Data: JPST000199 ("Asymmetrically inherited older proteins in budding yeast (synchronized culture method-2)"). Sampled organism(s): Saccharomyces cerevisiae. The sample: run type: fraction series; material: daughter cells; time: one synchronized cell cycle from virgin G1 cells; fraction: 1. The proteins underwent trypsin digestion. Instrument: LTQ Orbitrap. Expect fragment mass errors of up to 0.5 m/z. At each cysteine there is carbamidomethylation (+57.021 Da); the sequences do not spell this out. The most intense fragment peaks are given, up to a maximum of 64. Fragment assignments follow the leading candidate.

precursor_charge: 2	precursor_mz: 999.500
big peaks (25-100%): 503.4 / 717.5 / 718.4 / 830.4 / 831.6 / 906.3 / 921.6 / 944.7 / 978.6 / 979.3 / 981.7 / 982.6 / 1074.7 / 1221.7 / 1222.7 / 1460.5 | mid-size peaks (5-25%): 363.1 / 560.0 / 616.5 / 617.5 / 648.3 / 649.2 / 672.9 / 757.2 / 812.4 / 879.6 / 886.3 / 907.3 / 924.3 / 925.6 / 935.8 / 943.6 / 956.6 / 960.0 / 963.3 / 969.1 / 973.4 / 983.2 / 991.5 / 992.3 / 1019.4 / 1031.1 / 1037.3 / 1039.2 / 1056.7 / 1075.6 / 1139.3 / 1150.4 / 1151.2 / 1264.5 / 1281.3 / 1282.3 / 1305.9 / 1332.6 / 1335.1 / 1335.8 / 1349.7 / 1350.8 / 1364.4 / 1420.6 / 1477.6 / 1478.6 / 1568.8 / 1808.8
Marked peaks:
503.4 y4
616.5 y5 +I
717.5 y6 +T
830.4 y7 +L
943.6 y8 +I
1074.7 y9 +M
1221.7 y10 +F
1349.7 y11 +Q
1420.6 y12 +A
924.3 b8
925.6 y8-H2O
1056.7 y9-H2O
906.3 b8-H2O
1150.4 b10-H2O
1264.5 b11-NH3
1477.6 b13-H2O
1478.6 b13-NH3
1075.6 y9 isotope
1222.7 y10 isotope
Possible sequences:
- EEGDFAQFMILTINELK: 0.99
Modifications: none
Calculated mass: 1996.9816 Da
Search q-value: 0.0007
Source protein: Sphingosine-1-phosphate lyase (DPL1, Q05567)
Measured neutral mass: 1996.985 Da
Order not fixed by the main ion series: E1-F5, N14-K17